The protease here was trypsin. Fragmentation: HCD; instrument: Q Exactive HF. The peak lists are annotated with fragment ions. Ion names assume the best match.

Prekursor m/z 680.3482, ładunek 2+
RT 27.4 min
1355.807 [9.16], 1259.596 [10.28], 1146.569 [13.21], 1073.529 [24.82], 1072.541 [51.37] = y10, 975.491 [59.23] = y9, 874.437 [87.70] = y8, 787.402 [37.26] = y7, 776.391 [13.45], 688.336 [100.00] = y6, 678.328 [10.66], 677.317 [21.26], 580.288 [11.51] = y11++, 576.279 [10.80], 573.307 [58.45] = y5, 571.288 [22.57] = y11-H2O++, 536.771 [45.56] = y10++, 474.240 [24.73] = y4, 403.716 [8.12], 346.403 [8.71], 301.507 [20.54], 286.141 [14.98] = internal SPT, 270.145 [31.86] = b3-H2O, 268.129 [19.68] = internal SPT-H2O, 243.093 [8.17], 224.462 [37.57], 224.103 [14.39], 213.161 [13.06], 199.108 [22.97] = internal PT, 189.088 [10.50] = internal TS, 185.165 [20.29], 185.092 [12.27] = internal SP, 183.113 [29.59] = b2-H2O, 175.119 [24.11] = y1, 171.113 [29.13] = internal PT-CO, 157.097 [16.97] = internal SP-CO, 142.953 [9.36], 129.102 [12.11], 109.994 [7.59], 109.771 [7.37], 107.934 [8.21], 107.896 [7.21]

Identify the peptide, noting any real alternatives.
LSSPTSVDVNGQR (99%)

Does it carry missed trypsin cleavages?
The peptide contains none.

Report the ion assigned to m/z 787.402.
What appears at m/z 787.402 is y7, namely the last 7 residues (VDVNGQR), charge 1+.

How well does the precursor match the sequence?
The error is +2.1 ppm, given a calculated m/z of 680.3468.